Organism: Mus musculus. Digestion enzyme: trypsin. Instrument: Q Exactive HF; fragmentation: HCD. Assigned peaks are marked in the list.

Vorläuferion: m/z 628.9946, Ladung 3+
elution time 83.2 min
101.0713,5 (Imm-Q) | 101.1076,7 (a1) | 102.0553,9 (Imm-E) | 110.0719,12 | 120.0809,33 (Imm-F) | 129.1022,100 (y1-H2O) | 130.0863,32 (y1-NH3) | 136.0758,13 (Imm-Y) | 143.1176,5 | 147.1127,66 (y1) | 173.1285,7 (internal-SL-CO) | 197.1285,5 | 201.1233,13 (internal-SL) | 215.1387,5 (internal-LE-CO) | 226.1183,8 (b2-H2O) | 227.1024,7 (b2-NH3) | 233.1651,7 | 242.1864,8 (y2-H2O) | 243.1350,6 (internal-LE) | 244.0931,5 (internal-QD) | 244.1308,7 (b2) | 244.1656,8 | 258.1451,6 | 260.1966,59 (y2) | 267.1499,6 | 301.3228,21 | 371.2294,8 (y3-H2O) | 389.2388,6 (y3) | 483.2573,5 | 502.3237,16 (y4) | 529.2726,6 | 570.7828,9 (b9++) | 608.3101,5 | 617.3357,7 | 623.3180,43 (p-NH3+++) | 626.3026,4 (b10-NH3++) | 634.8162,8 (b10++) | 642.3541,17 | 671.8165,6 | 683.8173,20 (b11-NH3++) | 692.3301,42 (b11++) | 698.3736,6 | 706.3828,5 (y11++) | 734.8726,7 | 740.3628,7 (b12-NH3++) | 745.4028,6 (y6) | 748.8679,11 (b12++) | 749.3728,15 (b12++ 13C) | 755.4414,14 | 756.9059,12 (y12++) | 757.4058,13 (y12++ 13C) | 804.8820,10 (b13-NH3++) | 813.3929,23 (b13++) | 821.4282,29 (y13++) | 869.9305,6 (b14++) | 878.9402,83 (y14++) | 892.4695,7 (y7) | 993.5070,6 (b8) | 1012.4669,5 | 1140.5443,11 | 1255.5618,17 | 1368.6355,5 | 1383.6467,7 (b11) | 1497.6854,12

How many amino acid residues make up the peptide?
It contains 15 residues.

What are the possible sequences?
- KDETYRSLFQDLELK - secure

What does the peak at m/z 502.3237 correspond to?
You are looking at y4 at m/z 502.3237, which corresponds to the last 4 residues (LELK), charge 1+.

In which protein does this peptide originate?
Glutamate receptor 2 (Gria2, P23819), residues 188 to 202.